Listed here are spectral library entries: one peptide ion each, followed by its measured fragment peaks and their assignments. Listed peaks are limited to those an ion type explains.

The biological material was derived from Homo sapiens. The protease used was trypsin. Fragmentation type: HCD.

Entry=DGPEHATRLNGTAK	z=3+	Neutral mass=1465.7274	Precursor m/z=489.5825
102.05, Intensität 7 Imm-E
110.07, Intensität 43 Imm-H
127.09, Intensität 18 GP-CO internal
129.10, Intensität 81 y1-H2O
130.09, Intensität 62 y1-NH3
145.06, Intensität 35 a2
147.11, Intensität 67 y1
155.08, Intensität 18 GP internal
173.06, Intensität 19 b2
199.11, Intensität 17 PE-CO internal
218.15, Intensität 22 y2
227.10, Intensität 15 PE internal
267.11, Intensität 10 EH internal
270.11, Intensität 15 b3
364.16, Intensität 6 PEH internal
430.75, Intensität 16 y8^2
432.23, Intensität 74 y12^3
451.24, Intensität 100 y13^3
466.27, Intensität 48 y9^2
483.58, Intensität 27 parent-H2O^3
483.91, Intensität 28 parent-NH3^3
525.79, Intensität 11 y10-H2O^2
526.29, Intensität 13 y10-NH3^2
534.80, Intensität 95 y10^2
536.21, Intensität 9 b5
546.27, Intensität 8 b10^2
565.78, Intensität 8 b11-H2O^2
574.78, Intensität 19 b11^2
590.31, Intensität 26 y11-H2O^2
599.32, Intensität 55 y11^2
616.29, Intensität 16 b12-H2O^2
625.30, Intensität 26 b12^2
647.85, Intensität 38 y12^2
652.31, Intensität 8 b13-NH3^2
660.82, Intensität 12 b13^2
676.36, Intensität 9 y13^2
860.50, Intensität 8 y8
931.53, Intensität 15 y9
END
Posterior probability: 0.99